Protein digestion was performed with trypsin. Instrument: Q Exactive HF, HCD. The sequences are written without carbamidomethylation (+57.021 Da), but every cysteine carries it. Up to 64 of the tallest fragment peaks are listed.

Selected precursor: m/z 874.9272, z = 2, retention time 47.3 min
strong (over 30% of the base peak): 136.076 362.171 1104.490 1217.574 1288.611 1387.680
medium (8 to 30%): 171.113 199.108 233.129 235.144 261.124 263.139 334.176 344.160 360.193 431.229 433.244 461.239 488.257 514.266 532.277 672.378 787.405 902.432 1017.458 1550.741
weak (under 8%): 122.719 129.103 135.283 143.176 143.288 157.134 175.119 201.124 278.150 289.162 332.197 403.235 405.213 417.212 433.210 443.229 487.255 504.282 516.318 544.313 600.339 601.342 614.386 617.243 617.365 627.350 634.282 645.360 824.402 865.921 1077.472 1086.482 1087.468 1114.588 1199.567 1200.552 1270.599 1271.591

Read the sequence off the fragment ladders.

A precursor at m/z 874.9272 with charge 2+ means a neutral mass of 1747.840 Da.

y ions, from the C-terminus, starting at water plus a proton (19.018):
y1 175.119: +156.101 = R
y2 289.162: +114.043 = N
y4 488.257: +199.095 = tentatively A + Q, order unknown
y5 601.342: +113.085 = L/I
y6 672.378: +71.036 = A
y7 787.405: +115.027 = D
y8 902.432: +115.027 = D
y9 1017.458: +115.026 = D
y10 1104.490: +87.032 = S
y11 1217.574: +113.084 = L/I
y12 1288.611: +71.037 = A
y13 1387.680: +99.069 = V
y14 1550.741: +163.061 = Y
MH+ - last y ion: 198.11 = tentatively P + T, order unknown

b ions, from the N-terminus, starting at a proton (1.007):
b2 199.108: +198.101 = tentatively P + T, order unknown
b3 362.171: +163.063 = Y
b4 461.239: +99.068 = V
b5 532.277: +71.038 = A
b6 645.360: +113.083 = L/I
b 1077.472: +432.112 = a gap of unknown composition

What the steps support is [198.101]YVALSDDDAL[199.095]NR; they leave the rest open. L is written for L/I.

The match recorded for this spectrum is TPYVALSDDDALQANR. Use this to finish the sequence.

198.101: TP, 198.100 by calculation
199.095: QA, 199.096 by calculation
Peptide mass: 1747.838 Da (calculated).

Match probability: 99%
Peaks accounted for: 136.08 = imm(Y) | 171.11 = a2+ | 175.12 = y1+ | 199.11 = b2+ | 201.12 = int. LS | 233.13 = int. PY-CO | 235.14 = int. YV-CO | 261.12 = int. PY | 263.14 = int. YV | 289.16 = y2+ | 334.18 = a3+ | 344.16 = b3-H2O+ | 360.19 = int. PYV | 362.17 = b3+ | 431.23 = int. PYVA | 433.24 = a4+ | 443.23 = b4-H2O+ | 461.24 = b4+ | 488.26 = y4+ | 504.28 = a5+ | 514.27 = b5-H2O+ | 532.28 = b5+ | 544.31 = int. PYVAL | 601.34 = y5+ | 617.37 = a6+ | 627.35 = b6-H2O+ | 645.36 = b6+ | 672.38 = y6+ | 787.41 = y7+ | 824.40 = y15++ | 865.92 = prec-H2O++ | 902.43 = y8+ | 1017.46 = y9+ | 1077.47 = b10+ | 1086.48 = y10-H2O+ | 1087.47 = y10-NH3+ | 1104.49 = y10+ | 1199.57 = y11-H2O+ | 1200.55 = y11-NH3+ | 1217.57 = y11+ | 1270.60 = y12-H2O+ | 1271.59 = y12-NH3+ | 1288.61 = y12+ | 1387.68 = y13+ | 1550.74 = y14+